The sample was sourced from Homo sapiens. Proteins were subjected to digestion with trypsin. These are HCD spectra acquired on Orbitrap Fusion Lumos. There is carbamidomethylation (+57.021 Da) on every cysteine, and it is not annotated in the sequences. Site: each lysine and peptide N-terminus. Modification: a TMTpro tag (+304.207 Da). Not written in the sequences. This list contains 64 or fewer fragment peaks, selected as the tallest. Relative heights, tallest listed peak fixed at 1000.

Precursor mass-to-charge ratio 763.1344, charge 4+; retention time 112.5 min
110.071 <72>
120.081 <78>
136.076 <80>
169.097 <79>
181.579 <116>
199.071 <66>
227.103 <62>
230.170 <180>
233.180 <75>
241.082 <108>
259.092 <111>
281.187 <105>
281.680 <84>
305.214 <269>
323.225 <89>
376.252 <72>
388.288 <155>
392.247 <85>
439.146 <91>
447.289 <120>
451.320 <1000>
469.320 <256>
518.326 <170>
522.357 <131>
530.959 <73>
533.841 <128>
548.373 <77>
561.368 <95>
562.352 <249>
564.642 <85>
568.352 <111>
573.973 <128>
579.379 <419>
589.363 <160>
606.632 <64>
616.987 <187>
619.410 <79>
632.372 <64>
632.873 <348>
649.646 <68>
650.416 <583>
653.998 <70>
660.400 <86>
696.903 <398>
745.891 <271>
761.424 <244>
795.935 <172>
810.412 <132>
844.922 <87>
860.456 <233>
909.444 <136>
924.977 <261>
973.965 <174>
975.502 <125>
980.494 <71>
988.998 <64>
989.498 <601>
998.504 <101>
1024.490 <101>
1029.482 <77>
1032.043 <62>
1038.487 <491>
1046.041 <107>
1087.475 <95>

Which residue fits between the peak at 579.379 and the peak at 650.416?
Taking the difference yields 71.037, in agreement with alanine (A), residue mass 71.037.

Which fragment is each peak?
241.082 int EE-H2O, 259.092 int EE, 281.680 y2-NH3++, 305.214 cleaved tag, 392.247 b1+, 451.320 y1+, 469.320 b3++, 533.841 b4++, 561.368 y2-H2O+, 562.352 y2-NH3+, 568.352 b5-H3PO4++, 579.379 y2+, 632.873 b6-H3PO4++, 650.416 y3+, 696.903 b7-H3PO4++, 745.891 b7++, 761.424 b8-H3PO4++, 810.412 b8++, 844.922 b9-H3PO4++, 909.444 b10-H3PO4++, 973.965 b11-H3PO4++, 1038.487 b12-H3PO4++, 1087.475 b12++

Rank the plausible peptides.
SLKES(+79.97)EQES(+79.97)EEEILAQK
Confidence: almost certain, 99%

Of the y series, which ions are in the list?
y1, y2 and y3.

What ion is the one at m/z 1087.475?
Peak m/z 1087.475 -> b12++: the first 12 residues (SLKESEQESEEE), charge 2+.

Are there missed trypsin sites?
1 left uncut: after K3.

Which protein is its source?
HIRA-interacting protein 3 (HIRIP3, Q9BW71), residues 219 to 235.